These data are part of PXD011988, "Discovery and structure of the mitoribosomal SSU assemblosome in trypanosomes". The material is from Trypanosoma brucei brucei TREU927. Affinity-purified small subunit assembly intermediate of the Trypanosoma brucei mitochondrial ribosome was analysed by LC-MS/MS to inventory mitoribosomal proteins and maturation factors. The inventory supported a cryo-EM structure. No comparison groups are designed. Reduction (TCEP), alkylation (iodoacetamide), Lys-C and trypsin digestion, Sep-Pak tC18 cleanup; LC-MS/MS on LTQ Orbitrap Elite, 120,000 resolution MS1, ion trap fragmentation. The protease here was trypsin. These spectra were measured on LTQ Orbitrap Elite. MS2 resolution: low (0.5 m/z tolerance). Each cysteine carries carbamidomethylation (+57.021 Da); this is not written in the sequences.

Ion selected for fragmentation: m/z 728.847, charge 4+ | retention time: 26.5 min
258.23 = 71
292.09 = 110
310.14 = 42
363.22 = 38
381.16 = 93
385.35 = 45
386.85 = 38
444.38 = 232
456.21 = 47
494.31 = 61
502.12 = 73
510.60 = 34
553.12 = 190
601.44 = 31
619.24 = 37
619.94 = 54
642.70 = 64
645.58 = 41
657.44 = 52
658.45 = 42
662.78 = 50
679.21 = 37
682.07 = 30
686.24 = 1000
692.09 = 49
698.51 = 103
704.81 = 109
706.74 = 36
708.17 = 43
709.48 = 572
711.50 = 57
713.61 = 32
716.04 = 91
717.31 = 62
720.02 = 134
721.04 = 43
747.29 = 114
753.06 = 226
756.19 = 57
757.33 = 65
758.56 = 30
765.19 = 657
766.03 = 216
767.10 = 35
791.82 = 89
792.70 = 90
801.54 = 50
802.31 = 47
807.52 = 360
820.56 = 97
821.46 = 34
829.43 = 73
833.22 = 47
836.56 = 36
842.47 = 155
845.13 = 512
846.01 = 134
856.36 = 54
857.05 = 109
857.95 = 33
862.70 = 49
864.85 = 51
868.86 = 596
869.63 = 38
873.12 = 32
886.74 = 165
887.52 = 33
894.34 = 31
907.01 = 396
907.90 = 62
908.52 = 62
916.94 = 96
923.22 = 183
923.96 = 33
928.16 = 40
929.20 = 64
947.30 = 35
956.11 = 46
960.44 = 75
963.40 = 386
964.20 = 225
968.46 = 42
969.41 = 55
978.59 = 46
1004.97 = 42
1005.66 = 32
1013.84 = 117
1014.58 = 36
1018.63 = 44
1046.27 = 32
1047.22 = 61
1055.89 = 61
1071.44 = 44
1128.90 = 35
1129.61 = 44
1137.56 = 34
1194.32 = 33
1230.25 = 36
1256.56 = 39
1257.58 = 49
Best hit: GDHALYYGTYDKPSVQDDDRVQIEK (99%)
Formula: C127H190N34O45 | Calculated monoisotopic mass: 2911.3624 Da | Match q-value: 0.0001
Ion assignments: [(765.19, "y(13)++"), (868.86, "y(22)+++"), (845.13, "y(21)+++"), (807.52, "y(20)+++"), (444.38, "y(7)++"), (753.06, "y(19)+++"), (553.12, "y(14)+++"), (886.74, "y(15)++"), (842.47, "b(22)+++"), (1013.84, "b(18)++"), (292.09, "b(3)-H2O+"), (698.51, "y(18)+++"), (820.56, "b(7)+ or y(14)-NH3++"), (381.16, "b(4)+"), (960.44, "b(9)-H2O+"), (494.31, "b(5)+"), (657.44, "b(6)+"), (1018.63, "y(17)++"), (310.14, "b(3)+"), (1256.56, "b(11)+")]